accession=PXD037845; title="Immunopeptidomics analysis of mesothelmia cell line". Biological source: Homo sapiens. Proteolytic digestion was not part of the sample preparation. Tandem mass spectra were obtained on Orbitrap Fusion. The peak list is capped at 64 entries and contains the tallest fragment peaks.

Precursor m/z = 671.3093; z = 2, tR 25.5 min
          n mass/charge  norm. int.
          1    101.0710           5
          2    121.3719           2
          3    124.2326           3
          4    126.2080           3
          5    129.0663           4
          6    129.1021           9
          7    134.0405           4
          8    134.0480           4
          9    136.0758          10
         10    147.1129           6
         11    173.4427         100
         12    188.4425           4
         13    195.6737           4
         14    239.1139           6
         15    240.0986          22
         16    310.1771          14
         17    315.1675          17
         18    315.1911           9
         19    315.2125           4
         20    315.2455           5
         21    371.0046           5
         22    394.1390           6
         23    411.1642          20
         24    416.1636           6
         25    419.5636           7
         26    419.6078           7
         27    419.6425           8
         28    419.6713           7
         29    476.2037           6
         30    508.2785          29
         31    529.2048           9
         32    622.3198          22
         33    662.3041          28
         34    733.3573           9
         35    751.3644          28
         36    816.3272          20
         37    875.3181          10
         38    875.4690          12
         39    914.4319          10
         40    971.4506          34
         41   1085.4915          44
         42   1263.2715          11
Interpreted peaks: 101.0710 a(1)+, 129.1021 y(1)-H2O+, 136.0758 imm Y, 147.1129 y(1)+, 239.1139 b(2)-H2O+, 240.0986 b(2)-NH3+, 310.1771 y(2)+, 411.1642 b(4)-NH3+, 508.2785 y(4)+, 622.3198 y(5)+, 662.3041 precursor-H2O++, 733.3573 y(6)-H2O+, 751.3644 y(6)+, 816.3272 b(7)-H2O+, 914.4319 y(7)+, 971.4506 y(8)+, 1085.4915 y(9)+
Candidate sequences:
1. QQNGYENPTYK: secure
Molecular formula: C58H84N16O21
Calculated mass: 1340.5997 Da
Explained intensity: 55%
Cleavages seen: 8 of 10